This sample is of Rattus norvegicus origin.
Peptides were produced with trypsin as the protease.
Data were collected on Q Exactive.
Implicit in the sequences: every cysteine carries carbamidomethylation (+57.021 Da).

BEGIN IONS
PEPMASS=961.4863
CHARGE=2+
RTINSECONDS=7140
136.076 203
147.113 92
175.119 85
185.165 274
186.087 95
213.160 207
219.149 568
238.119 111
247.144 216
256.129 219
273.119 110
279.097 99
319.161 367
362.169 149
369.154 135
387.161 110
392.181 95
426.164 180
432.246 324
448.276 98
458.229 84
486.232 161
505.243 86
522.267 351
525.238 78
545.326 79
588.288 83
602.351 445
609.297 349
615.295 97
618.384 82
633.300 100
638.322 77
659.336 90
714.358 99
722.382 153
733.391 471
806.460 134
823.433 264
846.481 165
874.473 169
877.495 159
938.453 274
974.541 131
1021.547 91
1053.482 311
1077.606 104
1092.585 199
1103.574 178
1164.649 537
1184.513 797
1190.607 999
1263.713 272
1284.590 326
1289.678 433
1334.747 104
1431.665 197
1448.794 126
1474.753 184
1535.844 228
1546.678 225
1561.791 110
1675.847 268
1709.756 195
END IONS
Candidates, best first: {"FVGGSGQVSEQIMGLLGDK": "very strong, 99%"}
Formula: C83H136N22O28S; Monoisotopic mass: 1920.9615 Da; Precursor mass error: -1.8 ppm; Bonds covered: 15 of 18; Protein match: Amine oxidase [flavin-containing] A (Maoa, P21396); Position in protein: 219-237; Protein's organism: Rattus norvegicus
Fragment annotation:
ion	m/z
y1	147.113
y3	319.161
y4	432.246
y5	545.326
y6	602.351
y7	733.391
y8	846.481
y9	974.541
y10	1103.574
y11	1190.607
y12	1289.678
y14	1474.753
y15	1561.791
y17	1675.847
b2	247.144
b6	505.243
b7	633.300
b7-H2O	615.295
b8-H2O	714.358
a2	219.149
int SGQ	273.119
Another precursor seems to contribute: VLYDFVMDDTISPYSR (2+, m/z 960.96): y1 175.119, b2 213.160, y4 522.267, y5 609.297, b5 638.322, y6 722.382, y7 823.433, y8 938.453, y9 1053.482